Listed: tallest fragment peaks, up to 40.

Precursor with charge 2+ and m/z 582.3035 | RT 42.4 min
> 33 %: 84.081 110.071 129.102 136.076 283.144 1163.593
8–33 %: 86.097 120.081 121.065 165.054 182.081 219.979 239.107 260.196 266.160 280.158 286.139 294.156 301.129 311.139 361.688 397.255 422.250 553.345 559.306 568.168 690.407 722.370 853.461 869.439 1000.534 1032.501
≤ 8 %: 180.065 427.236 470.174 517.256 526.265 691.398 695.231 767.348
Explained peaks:
- y2+, 260.196
- y3+, 397.255
- y5+, 553.345
- y6+, 690.407
- y7+, 853.461
- y7++, 427.236
- y8+, 1000.534
- b2+, 311.139
- b6+, 767.348
- b8+, 1032.501
- a2+, 283.144
- p+, 1163.593
- HK internal, 266.160
- HGV internal, 294.156
- YH internal, 301.129
- GVHK internal, 422.250
- imm. K-NH3, 84.081
- imm. L/I, 86.097
- imm. H, 110.071
- imm. F, 120.081
- imm. Y, 136.076
Putative peptide: YFYHGVHKI
How sure: confident, 99%
Not ruled out: none found
Calculated monoisotopic mass: 1162.5924 Da; Share of listed intensity explained: 70%; Bond coverage: 7 of 8; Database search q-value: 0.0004; From protein: Fanconi anemia group J protein (BRIP1, Q9BX63); Residues: 311-319; Observed mass: 1162.592 Da

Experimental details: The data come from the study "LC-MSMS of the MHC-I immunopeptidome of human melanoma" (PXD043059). The sample was taken from Homo sapiens. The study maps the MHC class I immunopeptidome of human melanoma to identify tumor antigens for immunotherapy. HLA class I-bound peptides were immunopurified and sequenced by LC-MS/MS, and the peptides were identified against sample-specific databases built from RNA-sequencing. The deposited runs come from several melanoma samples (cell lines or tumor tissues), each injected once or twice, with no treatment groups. Recorded for this sample: extract: MHC class I immunoprecipitated peptides. Data were acquired on peptides that had not been treated with a protease. Data acquired on orbitrap.